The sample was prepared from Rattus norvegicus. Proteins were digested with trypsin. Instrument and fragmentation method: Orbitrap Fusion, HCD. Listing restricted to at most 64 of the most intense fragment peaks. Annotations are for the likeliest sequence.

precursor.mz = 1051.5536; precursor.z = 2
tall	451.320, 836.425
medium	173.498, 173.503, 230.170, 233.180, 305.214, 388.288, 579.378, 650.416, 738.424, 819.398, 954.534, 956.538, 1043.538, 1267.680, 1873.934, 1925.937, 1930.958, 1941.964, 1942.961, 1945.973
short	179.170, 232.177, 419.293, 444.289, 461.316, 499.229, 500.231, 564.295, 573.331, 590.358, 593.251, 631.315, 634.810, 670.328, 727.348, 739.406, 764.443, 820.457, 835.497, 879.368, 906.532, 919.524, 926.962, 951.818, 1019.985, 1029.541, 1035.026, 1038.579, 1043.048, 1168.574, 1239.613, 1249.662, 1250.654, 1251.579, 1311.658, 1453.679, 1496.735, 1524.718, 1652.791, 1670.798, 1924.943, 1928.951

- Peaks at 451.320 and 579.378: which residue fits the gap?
  The gap equals 128.058 and corresponds to glutamine (Q), which has a residue mass of 128.059.

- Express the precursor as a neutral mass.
  Multiplying (m/z − 1.00728) by 2 gives a neutral mass of 2101.093 Da.

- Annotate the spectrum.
  b4 = 836.43, y1 = 451.32, whole tag = 305.21, y2 = 579.38, y3 = 650.42, b4-NH3 = 819.40, b2 = 590.36, y5 = 835.50, b1 = 461.32, p-NH3²⁺ = 1043.05, b2-NH3 = 573.33, y6 = 906.53, y9-NH3 = 1249.66

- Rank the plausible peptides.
    (tmtpro)-REMDQTMAANAQK(tmtpro) [99%]

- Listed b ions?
  b1, b2 and b4.

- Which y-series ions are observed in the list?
  y1, y2, y3, y5 and y6.